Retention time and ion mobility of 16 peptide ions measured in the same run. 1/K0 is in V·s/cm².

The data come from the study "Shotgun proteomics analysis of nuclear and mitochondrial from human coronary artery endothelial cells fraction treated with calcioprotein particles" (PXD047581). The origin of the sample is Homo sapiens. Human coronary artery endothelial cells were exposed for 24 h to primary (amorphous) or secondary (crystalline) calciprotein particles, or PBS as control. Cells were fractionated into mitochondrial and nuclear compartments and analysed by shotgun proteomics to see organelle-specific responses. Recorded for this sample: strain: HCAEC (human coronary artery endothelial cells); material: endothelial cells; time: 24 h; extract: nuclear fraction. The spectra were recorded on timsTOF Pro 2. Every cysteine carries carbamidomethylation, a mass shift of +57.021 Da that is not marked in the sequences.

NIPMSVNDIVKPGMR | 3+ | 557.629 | 32.0 min | 0.836
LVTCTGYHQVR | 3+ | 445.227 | 9.9 min | 0.758
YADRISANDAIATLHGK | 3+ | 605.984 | 21.6 min | 0.870
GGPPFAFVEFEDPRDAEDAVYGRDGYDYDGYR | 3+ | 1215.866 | 45.3 min | 1.105
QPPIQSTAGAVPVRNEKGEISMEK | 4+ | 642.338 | 20.0 min | 0.904
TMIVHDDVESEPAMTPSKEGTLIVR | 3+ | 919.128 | 29.4 min | 1.018
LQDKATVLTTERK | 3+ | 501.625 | 9.4 min | 0.815
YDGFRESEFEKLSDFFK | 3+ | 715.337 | 43.4 min | 0.946
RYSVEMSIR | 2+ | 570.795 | 18.4 min | 0.885
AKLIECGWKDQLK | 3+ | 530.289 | 18.4 min | 0.822
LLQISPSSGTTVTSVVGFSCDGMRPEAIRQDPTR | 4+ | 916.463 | 40.8 min | 1.065
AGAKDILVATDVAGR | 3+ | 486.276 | 23.1 min | 0.759
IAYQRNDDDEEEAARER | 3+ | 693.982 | 9.2 min | 0.922
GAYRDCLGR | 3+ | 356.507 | 8.4 min | 0.673
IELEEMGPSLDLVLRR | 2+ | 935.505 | 44.5 min | 1.153
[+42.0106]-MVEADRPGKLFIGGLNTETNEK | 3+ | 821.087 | 37.5 min | 0.961